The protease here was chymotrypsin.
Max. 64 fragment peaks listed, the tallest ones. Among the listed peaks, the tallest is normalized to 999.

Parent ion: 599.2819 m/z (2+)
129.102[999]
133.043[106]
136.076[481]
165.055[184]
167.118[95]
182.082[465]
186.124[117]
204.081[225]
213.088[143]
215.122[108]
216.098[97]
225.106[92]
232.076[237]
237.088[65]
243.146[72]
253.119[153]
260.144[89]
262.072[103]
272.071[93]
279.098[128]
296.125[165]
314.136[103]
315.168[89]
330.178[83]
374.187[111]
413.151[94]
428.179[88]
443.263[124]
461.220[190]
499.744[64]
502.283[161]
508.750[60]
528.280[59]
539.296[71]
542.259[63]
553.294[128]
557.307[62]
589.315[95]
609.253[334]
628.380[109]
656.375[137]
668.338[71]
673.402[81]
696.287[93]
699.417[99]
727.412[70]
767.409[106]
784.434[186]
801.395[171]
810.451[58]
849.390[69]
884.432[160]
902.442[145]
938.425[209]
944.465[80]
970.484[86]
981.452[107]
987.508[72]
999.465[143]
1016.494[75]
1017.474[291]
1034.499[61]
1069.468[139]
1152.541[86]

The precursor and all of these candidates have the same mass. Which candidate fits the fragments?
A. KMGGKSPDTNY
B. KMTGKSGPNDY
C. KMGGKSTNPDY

KMGGKSPDTNY (A).

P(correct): 99%
Explained peaks: {"immonium Y": 136.076, "y1+": 182.082, "int. GGK": 243.146, "b2+": 260.144, "y2-NH3+": 279.098, "y2+": 296.125, "int. PDT": 314.136, "int. GGKS": 330.178, "b4+": 374.187, "int. PDTN": 428.179, "b10-H2O++": 499.744, "b5+": 502.283, "b10++": 508.750, "b6+": 589.315, "y5+": 609.253, "y6+": 696.287, "b8+": 801.395, "b9-H2O+": 884.432, "b9+": 902.442, "y9+": 938.425, "b10-NH3+": 999.465, "b10+": 1016.494, "y10+": 1069.468}